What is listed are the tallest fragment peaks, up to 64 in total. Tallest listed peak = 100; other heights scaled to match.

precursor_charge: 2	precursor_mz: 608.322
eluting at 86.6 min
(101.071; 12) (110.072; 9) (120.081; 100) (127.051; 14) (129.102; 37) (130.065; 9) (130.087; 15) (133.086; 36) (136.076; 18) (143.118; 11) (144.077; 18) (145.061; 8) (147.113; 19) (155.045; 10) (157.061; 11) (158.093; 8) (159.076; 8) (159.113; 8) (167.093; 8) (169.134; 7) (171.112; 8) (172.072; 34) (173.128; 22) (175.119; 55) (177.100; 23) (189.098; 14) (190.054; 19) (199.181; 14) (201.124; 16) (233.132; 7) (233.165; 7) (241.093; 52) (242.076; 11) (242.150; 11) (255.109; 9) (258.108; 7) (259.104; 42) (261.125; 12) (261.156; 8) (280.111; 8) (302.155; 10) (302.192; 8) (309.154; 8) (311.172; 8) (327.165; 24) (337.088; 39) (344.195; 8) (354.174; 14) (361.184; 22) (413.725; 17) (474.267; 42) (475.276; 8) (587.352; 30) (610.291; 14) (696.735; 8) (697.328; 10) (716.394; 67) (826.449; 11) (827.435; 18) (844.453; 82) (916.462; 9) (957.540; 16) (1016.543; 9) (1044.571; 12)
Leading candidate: GNSLQEILE[+57.0215]R 90%
Mods: carbamidomethylation on E9
Chemical formula: C50H86N16O19
Theoretical neutral mass: 1214.6255 Da
Intensity explained: 49%
Bond coverage: 8 of 9
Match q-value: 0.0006
Protein: Vigilin (HDLBP, Q00341)
Protein positions: 315-324
Organism: Homo sapiens
Fragment matches: 101.07 (Imm-Q), 144.08 (a2), 155.05 (b2-17), 158.09 (y1-17), 172.07 (b2), 173.13 (internal SL-28), 175.12 (y1), 201.12 (internal SL), 241.09 (b3-18), 242.08 (b3-17), 242.15 (internal LQ), 258.11 (internal QE), 259.10 (b3), 354.17 (b4-18), 361.18 (y2), 413.73 (y6-18^2), 474.27 (y3), 587.35 (y4), 716.39 (y5), 826.45 (y6-18), 844.45 (y6), 957.54 (y7), 1044.57 (y8)

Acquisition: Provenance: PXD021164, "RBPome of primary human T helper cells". The analysed material came from Homo sapiens. UV crosslinking, oligo-dT capture, RNase A elution, acetone precipitation, urea denaturation, reduction/alkylation, Lys-C/trypsin digestion, C18 StageTip; EASY-nLC 1000, 50 cm C18 column, 100-min gradient, Q Exactive HF-X, DDA top 12 HCD, positive mode. Conditions of this sample: material: CD4+ T helper cells (TH0 culture); treatment: UV crosslinking; extract: oligo-dT RNA interactome capture eluate, RNase treated. Proteins were proteolysed with trypsin. How were the ions fragmented? By HCD.